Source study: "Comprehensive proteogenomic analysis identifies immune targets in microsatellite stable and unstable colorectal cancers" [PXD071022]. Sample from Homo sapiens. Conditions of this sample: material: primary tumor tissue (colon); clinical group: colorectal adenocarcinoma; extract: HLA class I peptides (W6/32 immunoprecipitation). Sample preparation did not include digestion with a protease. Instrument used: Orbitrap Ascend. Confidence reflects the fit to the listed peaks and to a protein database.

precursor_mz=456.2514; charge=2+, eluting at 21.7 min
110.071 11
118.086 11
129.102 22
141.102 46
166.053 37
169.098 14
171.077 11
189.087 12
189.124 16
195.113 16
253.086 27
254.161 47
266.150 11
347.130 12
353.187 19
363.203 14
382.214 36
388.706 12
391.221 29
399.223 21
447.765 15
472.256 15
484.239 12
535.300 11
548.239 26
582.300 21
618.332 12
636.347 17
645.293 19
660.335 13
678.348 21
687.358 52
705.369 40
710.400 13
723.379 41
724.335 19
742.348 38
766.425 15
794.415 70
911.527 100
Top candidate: RPPPSTSAV - very high
Explained intensity: 31% | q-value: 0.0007 | Protein's organism: Homo sapiens | Measured neutral mass: 910.488 Da | Order taken from the database: R1-P2, P3-S5
Interpreted peaks:
110.071 11 n/a
118.086 11 y1
129.102 22 n/a
141.102 46 n/a
166.053 37 n/a
169.098 14 n/a
171.077 11 n/a
189.087 12 n/a
189.124 16 y2
195.113 16 n/a
253.086 27 n/a
254.161 47 b2
266.150 11 n/a
347.130 12 n/a
353.187 19 b7-H2O++
363.203 14 n/a
382.214 36 n/a
388.706 12 b8-H2O++
391.221 29 n/a
399.223 21 n/a
447.765 15 n/a
472.256 15 n/a
484.239 12 n/a
535.300 11 b5
548.239 26 n/a
582.300 21 n/a
618.332 12 b6-H2O
636.347 17 b6
645.293 19 n/a
660.335 13 n/a
678.348 21 n/a
687.358 52 n/a
705.369 40 b7-H2O
710.400 13 n/a
723.379 41 b7
724.335 19 n/a
742.348 38 n/a
766.425 15 a8
794.415 70 b8
911.527 100 n/a
Probable second peptide in the scan: APPPPPTSM[+15.9949] [z=2] - y1 166.05, b2 169.10, y2 253.09, b3 266.15, b4 363.20, y5 548.24, y6 645.29, y7 742.35